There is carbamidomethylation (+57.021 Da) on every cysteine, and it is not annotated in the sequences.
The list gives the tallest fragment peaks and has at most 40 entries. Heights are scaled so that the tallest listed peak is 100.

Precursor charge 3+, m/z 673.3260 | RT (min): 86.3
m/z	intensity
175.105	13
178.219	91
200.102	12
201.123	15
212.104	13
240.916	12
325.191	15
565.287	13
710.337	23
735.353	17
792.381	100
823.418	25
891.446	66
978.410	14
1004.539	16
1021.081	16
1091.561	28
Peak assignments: 735.35 (y5); 792.38 (y6); 891.45 (y7); 1004.54 (y8); 1091.56 (y9); 175.11 (a2); 201.12 (int. LS)
Possible identities: {"TTDFSDFLSIVGCTK[GG]GR": "90%"}
PTMs: a diglycine remnant of ubiquitin on K15 | Elemental formula: C86H136N24O30S | Theoretical neutral mass: 2016.9575 Da | Cleavages seen: 5 of 16 | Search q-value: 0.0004 | From protein: Cysteine and histidine-rich domain-containing protein 1 (CHORDC1, Q9UHD1) | Protein positions: 47-63

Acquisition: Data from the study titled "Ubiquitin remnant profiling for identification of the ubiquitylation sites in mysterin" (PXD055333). Derived from Homo sapiens. Experimental condition: strain: HEK293T; material: cells; genotype: mysterin RING finger mutant (H4014N) overexpression; extract: K-ε-GG ubiquitin remnant peptide enrichment. The protease here was trypsin. Acquired on Orbitrap Fusion Lumos with HCD.